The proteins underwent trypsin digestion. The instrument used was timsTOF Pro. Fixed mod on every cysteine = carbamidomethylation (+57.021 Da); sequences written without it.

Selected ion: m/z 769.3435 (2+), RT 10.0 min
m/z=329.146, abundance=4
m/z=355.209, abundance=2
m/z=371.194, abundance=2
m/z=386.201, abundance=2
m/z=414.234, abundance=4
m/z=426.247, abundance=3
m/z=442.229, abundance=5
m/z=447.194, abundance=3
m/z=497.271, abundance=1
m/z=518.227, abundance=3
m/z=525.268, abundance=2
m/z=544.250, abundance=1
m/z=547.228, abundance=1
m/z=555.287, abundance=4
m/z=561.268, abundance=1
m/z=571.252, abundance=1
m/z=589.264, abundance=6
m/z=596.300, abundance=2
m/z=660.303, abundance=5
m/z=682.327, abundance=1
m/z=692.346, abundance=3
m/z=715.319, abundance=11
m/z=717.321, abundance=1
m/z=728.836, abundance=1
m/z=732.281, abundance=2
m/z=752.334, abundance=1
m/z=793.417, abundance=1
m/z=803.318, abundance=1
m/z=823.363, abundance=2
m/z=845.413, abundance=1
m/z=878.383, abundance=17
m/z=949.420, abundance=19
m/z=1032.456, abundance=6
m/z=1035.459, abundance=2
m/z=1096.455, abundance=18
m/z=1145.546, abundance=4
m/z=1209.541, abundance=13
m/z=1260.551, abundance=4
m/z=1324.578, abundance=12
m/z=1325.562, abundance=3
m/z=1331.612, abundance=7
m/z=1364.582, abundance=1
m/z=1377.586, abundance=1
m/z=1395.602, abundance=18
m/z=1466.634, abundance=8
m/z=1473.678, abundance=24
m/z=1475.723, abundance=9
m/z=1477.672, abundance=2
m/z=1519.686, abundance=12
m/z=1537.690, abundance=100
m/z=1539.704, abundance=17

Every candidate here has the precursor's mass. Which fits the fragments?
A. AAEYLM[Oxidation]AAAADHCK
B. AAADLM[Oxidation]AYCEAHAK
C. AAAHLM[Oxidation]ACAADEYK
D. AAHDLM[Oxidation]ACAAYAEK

B, AAADLM[Oxidation]AYCEAHAK. Totals of matched b and y ions: 2 for A, 16 for B, 4 for C and 2 for D.

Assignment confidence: 99%
Annotation:
mz,ion
355.209,y3 +HAK
426.247,y4 +A
555.287,y5 +E
715.319,y6 +C
878.383,y7 +Y
949.420,y8 +A
1096.455,y9 +M[Oxidation]
1209.541,y10 +L
1324.578,y11 +D
1395.602,y12 +A
1466.634,y13 +A
329.146,b4
442.229,b5 +L
589.264,b6 +M[Oxidation]
660.303,b7 +A
823.363,b8 +Y
1032.456,y9-CH4SO
1145.546,y10-CH4SO
1331.612,y12-CH4SO
1377.586,y12-H2O
525.268,b6-CH4SO
571.252,b6-H2O
596.300,b7-CH4SO
414.234,a5
561.268,a6
371.194,internal AADL
447.194,internal ADLM[Oxidation]